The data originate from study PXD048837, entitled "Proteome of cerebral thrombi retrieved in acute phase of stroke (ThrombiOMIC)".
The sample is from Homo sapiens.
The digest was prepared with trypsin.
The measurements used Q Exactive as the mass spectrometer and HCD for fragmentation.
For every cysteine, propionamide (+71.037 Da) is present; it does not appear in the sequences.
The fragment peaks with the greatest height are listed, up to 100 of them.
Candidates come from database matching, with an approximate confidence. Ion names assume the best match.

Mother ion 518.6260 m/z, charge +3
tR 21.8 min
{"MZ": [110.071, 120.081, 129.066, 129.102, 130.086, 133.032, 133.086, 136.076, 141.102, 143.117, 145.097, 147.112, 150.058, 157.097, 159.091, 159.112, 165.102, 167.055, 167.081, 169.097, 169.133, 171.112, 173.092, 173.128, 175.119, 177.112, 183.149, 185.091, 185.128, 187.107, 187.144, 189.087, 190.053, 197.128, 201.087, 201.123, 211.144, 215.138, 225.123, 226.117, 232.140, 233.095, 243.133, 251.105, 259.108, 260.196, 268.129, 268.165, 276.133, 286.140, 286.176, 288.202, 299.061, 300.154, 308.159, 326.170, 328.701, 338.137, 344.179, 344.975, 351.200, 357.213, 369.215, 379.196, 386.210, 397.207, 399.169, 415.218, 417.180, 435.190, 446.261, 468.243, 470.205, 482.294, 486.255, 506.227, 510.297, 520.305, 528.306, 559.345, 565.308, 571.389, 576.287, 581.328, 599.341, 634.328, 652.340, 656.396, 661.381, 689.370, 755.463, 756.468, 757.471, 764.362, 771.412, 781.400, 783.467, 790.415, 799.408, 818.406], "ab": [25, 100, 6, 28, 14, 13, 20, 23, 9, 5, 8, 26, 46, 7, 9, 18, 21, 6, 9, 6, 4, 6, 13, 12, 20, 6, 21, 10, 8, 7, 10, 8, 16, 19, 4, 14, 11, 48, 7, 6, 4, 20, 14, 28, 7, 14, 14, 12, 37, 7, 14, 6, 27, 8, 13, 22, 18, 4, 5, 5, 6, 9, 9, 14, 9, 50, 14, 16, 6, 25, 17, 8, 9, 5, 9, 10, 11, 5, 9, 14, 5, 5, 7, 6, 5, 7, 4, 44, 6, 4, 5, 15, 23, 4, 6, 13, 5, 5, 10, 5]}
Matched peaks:
ion	m/z
y1	147.112
y2	260.196
y4	446.261
y5	559.345
y6	656.396
y6++	328.701
y7	755.463
b5	565.308
b6	652.340
b7	799.408
y1-H2O	129.102
y1-NH3	130.086
b6-H2O	634.328
b7-H2O	781.400
a7	771.412
int PLG	268.165
int LGE	300.154
int PLGE	397.207
H immonium	110.071
F immonium	120.081
Proposed peptides:
* INLHSSFVPLGELK 0.99
PTMs: none | Molecular formula: C72H116N18O20 | Share of listed intensity explained: 31% | Backbone bonds with an ion: 8 of 13 | Source protein: Pro-epidermal growth factor (EGF, P01133) | Position in protein: 283-296 | Protein's organism: Homo sapiens | Neutral mass: 1552.856 Da | Stretches of unproven order: I1-S5, G11-E12